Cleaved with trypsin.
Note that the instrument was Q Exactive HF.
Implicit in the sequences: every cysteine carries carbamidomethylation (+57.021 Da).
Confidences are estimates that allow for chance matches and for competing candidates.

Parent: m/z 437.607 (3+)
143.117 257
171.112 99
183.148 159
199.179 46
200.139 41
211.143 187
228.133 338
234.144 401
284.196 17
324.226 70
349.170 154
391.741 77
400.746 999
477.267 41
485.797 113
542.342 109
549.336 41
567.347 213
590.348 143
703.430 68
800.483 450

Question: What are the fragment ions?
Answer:
mz,ion
143.117,GI-CO internal
171.112,GI internal
183.148,LP-CO internal
200.139,a3
211.143,LP internal
228.133,b3
234.144,y2
284.196,GIL internal
324.226,LPL internal
349.170,y3
391.741,y7-H2O^2
400.746,y7^2
477.267,y4
485.797,y9^2
542.342,y10^2
567.347,PLIKN[+0.9840] internal
590.348,y5
703.430,y6
800.483,y7

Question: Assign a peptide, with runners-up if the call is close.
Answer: GGILGLPLIKN[+0.9840]SK
How sure: 99%
Alternatives: none found

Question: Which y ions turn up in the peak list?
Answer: y2, y3, y4, y5, y6, y7, y9 and y10.

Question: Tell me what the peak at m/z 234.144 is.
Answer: The peak at m/z 234.144 comes from y2, that is, the last 2 residues (SK), charge 1+.